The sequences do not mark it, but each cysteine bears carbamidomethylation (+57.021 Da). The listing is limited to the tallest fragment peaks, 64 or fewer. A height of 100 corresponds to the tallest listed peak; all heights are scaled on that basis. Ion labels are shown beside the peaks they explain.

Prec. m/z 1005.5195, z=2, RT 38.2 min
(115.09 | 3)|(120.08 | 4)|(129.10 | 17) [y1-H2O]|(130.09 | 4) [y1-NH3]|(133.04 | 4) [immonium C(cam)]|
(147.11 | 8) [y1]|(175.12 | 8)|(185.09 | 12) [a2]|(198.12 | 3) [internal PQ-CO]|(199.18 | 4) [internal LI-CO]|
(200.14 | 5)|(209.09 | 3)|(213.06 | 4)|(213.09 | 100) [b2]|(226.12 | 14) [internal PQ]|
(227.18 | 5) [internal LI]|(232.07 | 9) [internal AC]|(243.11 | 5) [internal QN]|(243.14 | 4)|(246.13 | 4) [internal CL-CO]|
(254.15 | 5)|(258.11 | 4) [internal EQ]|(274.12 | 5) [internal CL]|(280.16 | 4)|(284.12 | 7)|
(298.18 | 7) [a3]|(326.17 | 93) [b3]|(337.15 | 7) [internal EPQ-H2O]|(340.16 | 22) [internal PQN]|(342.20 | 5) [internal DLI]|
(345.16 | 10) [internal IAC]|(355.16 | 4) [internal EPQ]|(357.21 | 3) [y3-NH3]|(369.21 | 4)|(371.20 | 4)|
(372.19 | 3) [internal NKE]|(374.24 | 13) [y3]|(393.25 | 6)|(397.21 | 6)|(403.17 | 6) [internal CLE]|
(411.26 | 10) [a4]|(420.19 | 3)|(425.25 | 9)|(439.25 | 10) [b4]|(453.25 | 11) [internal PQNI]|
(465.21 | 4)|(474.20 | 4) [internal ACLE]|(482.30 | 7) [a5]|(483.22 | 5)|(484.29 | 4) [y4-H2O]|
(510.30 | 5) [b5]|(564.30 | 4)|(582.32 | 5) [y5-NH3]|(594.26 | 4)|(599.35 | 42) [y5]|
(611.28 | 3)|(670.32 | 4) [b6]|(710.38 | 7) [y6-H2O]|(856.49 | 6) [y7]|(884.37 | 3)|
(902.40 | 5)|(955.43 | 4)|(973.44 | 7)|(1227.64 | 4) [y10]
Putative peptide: PDLIACLEQNKEPQNIK
Confidence: 0.99
Mods: only the fixed ones

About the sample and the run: Conditions of this sample: run type: standard. Fragmentation | HCD. No biological sample was used; the peptides were synthesised.